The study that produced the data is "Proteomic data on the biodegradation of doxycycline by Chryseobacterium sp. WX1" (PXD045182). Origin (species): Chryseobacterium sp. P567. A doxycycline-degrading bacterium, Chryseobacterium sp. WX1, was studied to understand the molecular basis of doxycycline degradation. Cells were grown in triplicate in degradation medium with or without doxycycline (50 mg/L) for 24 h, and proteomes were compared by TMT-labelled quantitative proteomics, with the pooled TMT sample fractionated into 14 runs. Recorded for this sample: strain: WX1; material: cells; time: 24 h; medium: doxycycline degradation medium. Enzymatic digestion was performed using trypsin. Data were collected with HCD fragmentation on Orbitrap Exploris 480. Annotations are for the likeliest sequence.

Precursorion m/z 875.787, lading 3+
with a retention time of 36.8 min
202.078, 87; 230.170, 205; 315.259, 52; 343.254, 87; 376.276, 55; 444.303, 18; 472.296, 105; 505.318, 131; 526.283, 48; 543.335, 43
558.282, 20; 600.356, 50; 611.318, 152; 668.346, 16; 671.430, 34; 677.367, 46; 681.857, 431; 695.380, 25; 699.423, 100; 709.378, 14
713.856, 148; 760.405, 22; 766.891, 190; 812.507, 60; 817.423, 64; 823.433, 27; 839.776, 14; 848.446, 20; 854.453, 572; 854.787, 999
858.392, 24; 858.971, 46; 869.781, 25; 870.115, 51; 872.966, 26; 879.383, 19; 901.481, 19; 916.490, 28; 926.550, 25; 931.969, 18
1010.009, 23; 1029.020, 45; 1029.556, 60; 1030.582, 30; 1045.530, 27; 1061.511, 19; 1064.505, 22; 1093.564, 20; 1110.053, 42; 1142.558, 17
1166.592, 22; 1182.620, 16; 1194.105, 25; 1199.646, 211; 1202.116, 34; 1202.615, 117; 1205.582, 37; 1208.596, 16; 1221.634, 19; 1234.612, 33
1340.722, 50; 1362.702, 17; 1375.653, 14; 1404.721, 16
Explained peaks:
m/z 376.28: y1
m/z 505.32: y2
m/z 677.37: y4
m/z 1208.60: y9
m/z 1404.72: y11
m/z 343.25: b1
m/z 472.30: b2
m/z 543.34: b3
m/z 600.36: b4
m/z 699.42: b5
m/z 812.51: b6
m/z 926.55: b7
m/z 1221.63: b10
m/z 760.41: y5-CH4SO
m/z 817.42: y6-CH4SO
m/z 916.49: y7-CH4SO
m/z 1340.72: y11-CH4SO
m/z 315.26: a1
m/z 444.30: a2
m/z 671.43: a5
m/z 854.45: prec-CH4SO³⁺
m/z 869.78: prec-H2O³⁺
m/z 870.12: prec-NH3³⁺
m/z 230.17: whole tag
m/z 854.79: prec-CH4SO³⁺ isotope
Peptide candidates:
* [+229.1629]-IEAGVINTGDPVDIVGM[+15.9949]GDEK[+229.1629] with a sodium ion in place of a proton (+21.982 Da); the site is not settled | 90%